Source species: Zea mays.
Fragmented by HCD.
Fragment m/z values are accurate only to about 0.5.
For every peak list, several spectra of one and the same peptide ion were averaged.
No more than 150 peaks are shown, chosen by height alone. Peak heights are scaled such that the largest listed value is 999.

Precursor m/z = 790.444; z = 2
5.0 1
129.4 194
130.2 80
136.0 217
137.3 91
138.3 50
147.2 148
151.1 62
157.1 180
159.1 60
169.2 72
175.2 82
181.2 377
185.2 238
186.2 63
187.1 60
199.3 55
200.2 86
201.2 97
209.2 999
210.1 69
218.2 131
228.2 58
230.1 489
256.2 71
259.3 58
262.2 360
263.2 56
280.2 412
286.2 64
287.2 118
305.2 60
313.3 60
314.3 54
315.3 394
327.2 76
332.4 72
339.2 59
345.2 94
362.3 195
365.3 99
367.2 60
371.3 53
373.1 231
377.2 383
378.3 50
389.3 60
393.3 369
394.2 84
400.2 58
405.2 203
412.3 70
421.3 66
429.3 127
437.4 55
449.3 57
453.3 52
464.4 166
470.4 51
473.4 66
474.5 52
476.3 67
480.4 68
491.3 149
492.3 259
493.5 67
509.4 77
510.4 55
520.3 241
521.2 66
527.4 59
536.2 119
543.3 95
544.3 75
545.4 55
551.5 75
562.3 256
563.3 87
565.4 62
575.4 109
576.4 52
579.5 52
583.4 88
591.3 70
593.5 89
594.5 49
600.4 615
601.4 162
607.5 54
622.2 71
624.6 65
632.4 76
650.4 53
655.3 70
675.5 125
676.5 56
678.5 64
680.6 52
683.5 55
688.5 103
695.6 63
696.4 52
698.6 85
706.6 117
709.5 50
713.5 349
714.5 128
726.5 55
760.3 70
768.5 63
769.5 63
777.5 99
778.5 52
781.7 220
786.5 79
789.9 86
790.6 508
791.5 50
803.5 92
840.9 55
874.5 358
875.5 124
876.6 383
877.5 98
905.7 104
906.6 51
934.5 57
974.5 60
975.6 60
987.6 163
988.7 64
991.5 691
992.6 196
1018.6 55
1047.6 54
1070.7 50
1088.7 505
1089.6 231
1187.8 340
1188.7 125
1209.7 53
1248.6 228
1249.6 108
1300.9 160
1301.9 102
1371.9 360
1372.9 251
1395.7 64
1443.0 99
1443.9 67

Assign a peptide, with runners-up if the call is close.
HAALVTIAQIAEGSAK
Conf.: 0.99
Could also be: nothing close

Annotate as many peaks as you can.
ion	m/z
b2	209.2
y11	1088.7
b3	280.2
a2	181.2
b4	393.3
b3-18	262.2
y14	1371.9
y9	874.5
y12	1187.8
b5	492.3
y6	562.3
y14 M+1	1372.9
precursor-18^2+	781.7
y4	362.3
a5	464.4
y10	987.6
y13	1300.9
y5	491.3
y1	147.2
y2	218.2
y7	675.5
y12 M+1	1188.7
y9 M+1	875.5
y3-18	287.2
b7	706.6
b6-18	575.4
b9	905.7
b7-18	688.5
y13 M+1	1301.9
y15	1443.0
b8	777.5
a4	365.3
y2-17	201.2
y4-17	345.2
y8	803.5
b6	593.5
y6 M+1	563.3
y2-18	200.2
b4 M+1	394.2
y8-17	786.5
b5 M+1	493.5
y15 M+1	1443.9
y5-18	473.4
y10 M+1	988.7
a7	678.5
a6	565.4
y3	305.2
y7 M+1	676.5
b10	1018.6
b8 M+1	778.5
b9 M+1	906.6
y11-18	1070.7

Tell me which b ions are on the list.
b2, b3, b4, b5, b6, b7, b8, b9 and b10.